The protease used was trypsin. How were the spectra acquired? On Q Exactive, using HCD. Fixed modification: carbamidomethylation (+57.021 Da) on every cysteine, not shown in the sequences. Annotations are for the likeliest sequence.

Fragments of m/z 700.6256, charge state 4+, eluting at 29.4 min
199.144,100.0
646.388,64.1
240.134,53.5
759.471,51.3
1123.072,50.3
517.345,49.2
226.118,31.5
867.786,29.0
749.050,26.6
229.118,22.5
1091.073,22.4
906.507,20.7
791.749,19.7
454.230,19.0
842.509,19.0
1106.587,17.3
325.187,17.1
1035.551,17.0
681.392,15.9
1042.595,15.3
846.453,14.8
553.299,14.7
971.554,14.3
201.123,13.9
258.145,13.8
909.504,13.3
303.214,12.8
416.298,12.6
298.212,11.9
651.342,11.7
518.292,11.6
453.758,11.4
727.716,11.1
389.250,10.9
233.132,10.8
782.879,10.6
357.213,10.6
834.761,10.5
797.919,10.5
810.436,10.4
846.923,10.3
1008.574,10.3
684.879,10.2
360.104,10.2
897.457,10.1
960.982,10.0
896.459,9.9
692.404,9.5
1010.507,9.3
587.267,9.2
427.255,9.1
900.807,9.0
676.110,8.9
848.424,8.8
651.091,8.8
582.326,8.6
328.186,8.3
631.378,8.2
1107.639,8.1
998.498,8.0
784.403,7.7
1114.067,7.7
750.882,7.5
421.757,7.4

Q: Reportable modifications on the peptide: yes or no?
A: Yes, namely oxidation on M18.

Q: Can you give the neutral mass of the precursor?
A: 2798.473 Da, the result of (m/z minus 1.00728) times 4.

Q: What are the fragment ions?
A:
m/z 303.21: y2
m/z 416.30: y3
m/z 517.35: y4
m/z 646.39: y5
m/z 759.47: y6
m/z 906.51: y7
m/z 453.76: y7²⁺
m/z 1035.55: y8
m/z 1106.59: y9
m/z 782.88: y13²⁺
m/z 846.92: y14²⁺
m/z 896.46: y15²⁺
m/z 960.98: y16²⁺
m/z 1010.51: y17²⁺
m/z 1123.07: y19²⁺
m/z 749.05: y19³⁺
m/z 791.75: y20³⁺
m/z 834.76: y21³⁺
m/z 867.79: y22³⁺
m/z 651.09: y22⁴⁺
m/z 900.81: y23³⁺
m/z 199.14: b2
m/z 298.21: b3
m/z 427.26: b4
m/z 1008.57: b9
m/z 1107.64: b10
m/z 797.92: b14²⁺
m/z 842.51: y7-CH4SO
m/z 421.76: y7-CH4SO²⁺
m/z 971.55: y8-CH4SO
m/z 1042.60: y9-CH4SO
m/z 750.88: y13-CH4SO²⁺
m/z 1091.07: y19-CH4SO²⁺
m/z 1114.07: y19-H2O²⁺
m/z 201.12: int VE-CO
m/z 226.12: int PQ
m/z 229.12: int VE
m/z 240.13: int EK-H2O
m/z 258.15: int EK
m/z 325.19: int PQV
m/z 328.19: int VVE
m/z 357.21: int VEK
m/z 360.10: int DED
m/z 454.23: int PQVE
m/z 553.30: int PQVEV
m/z 681.39: int PQVEVK
m/z 651.34: y22⁴⁺ 13C

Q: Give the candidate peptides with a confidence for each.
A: VVVEKPQVEVKDEDVAEM[Oxidation]LETLRK
Probability correct: 0.99
Other possibilities: none